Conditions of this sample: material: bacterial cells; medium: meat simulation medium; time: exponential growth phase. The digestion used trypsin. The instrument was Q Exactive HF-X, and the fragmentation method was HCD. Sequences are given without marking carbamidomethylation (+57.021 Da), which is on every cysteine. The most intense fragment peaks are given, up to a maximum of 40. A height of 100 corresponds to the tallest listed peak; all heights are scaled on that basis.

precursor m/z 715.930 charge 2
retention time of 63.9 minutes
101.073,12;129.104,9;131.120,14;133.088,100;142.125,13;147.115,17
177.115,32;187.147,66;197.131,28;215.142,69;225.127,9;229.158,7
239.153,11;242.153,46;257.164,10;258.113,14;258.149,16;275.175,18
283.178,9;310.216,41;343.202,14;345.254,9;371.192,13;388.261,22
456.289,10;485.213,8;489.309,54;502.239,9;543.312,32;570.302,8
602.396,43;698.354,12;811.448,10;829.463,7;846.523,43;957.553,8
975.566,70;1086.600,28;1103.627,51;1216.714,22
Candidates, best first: {"LTIQEMILTLQK": "near certain, 99%"}
Modifications: none; Elemental formula: C64H115N15O19S; Calculated monoisotopic mass: 1429.8214 Da; Share of listed intensity explained: 76%; From protein: Glycine--tRNA ligase alpha subunit (glyQ, A0AAW8R830); Species: Carnobacterium divergens
Fragment ions: y8+ (975.57), b2+ (215.14), a2+ (187.15), y4+ (489.31), y9+ (1103.63), int(IQ) (242.15), y7+ (846.52), y5+ (602.40), b3-H2O+ (310.22), y9-H2O++ (543.31), b2-H2O+ (197.13), y9-NH3+ (1086.60), y3+ (388.26), y10+ (1216.71), y2+ (275.18), y1+ (147.12), y2-NH3+ (258.15), int(TIQ) (343.20), int(QE) (258.11), immonium Q (101.07), y2-H2O+ (257.16), b4+ (456.29), b7-H2O+ (811.45), int(IQEM) (502.24), y1-H2O+ (129.10), y8-H2O+ (957.55), b7+ (829.46)